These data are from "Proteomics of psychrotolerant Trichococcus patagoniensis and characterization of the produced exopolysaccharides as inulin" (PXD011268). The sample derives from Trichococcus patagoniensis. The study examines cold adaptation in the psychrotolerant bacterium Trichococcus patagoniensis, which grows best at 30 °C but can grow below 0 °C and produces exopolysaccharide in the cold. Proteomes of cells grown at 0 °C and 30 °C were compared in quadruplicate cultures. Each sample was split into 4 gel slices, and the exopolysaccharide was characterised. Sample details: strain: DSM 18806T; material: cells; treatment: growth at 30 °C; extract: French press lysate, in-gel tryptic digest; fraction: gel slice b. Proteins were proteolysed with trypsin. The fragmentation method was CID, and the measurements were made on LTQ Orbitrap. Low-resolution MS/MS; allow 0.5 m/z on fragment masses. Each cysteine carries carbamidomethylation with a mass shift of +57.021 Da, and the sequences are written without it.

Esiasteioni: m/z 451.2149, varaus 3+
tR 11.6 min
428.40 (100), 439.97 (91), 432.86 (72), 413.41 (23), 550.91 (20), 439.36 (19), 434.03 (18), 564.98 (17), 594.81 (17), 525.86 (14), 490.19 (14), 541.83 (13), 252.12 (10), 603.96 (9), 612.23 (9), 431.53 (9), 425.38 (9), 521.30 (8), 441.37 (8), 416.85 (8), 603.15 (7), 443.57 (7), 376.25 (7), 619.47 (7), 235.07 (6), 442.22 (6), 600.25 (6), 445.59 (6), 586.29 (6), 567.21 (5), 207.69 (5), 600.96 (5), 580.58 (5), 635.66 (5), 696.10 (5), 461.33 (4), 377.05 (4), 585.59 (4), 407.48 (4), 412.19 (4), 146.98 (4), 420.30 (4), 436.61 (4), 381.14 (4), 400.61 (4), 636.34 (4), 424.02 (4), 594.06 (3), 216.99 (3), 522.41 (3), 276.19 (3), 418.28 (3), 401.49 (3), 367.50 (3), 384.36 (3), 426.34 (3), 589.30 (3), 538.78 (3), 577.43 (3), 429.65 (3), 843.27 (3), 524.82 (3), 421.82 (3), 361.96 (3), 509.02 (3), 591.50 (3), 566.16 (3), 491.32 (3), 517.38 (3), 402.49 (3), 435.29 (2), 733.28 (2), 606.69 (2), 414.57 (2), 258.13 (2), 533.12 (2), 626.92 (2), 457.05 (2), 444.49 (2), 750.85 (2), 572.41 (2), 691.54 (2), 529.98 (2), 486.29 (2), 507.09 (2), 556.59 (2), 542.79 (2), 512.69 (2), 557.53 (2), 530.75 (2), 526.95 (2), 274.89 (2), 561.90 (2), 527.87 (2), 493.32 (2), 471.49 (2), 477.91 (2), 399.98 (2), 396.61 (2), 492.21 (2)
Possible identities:
* NHEKFEQYEK | 99%
Modified residues: none | Elemental formula: C60H86N16O20 | Error: +1.8 ppm | Bonds covered: 5 of 9 | From protein: Polyphosphate:AMP phosphotransferase (C8U37_108108, A0A2T5IL71) | Protein's organism: Trichococcus patagoniensis | Neutral mass: 1350.623 Da
Labelled peaks:
252.12 b2
276.19 y2
381.14 b3
413.41 y9+++ or y6-H2O++
439.36 y3
541.83 y8-H2O++
550.91 y8++
567.21 y4